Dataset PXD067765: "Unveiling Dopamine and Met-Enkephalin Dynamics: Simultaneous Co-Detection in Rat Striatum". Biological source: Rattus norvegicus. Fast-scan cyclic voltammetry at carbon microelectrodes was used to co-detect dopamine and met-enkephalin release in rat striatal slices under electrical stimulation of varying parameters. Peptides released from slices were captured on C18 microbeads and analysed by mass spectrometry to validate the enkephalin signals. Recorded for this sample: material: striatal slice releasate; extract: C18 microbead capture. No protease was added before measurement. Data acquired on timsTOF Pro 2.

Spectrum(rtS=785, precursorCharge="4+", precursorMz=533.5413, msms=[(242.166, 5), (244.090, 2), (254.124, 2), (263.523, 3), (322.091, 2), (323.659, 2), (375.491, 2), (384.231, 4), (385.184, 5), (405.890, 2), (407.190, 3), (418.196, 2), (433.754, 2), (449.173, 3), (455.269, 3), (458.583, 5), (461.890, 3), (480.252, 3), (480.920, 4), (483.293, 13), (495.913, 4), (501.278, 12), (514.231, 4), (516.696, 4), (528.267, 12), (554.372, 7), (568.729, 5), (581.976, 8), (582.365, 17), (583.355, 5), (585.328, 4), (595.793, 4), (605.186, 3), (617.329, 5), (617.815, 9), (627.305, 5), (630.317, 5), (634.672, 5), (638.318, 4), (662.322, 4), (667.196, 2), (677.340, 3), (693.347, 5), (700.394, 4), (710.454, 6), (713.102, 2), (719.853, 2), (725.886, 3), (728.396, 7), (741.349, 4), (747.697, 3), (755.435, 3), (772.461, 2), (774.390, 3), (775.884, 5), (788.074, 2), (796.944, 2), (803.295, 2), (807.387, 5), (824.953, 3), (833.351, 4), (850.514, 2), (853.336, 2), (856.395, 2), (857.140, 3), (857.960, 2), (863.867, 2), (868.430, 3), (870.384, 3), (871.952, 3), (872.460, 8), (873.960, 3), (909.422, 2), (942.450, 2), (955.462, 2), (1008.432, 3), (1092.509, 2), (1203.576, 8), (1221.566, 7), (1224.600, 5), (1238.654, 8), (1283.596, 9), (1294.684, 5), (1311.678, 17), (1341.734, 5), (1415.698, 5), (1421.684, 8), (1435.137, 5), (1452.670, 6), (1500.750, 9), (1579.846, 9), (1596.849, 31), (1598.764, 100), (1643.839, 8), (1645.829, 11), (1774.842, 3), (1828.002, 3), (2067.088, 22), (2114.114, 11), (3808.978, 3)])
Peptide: RNIVVKTVEM(+15.99)RDGEVIKE
Estimated probability: 0.90
PTMs: oxidation on M10 | Chemical formula: C90H159N27O30S | Monoisotopic mass: 2130.1467 Da | Intensity explained: 17% | Protein's organism: Rattus norvegicus | Measured neutral mass: 2130.136 Da | Stretches of unproven order: R1-I3, T7-V8, M10-G13, I16-E18
Explained peaks:
254.124: b2-NH3
384.231: b3
483.293: b4
554.372: a5
582.365: b5
585.328: b10-NH3^2
617.329: y5
710.454: b6
871.952: b15^2
1092.509: y9
1203.576: y10-H2O
1221.566: y10
1421.684: y12
1579.846: b14-CH4SO
1643.839: b14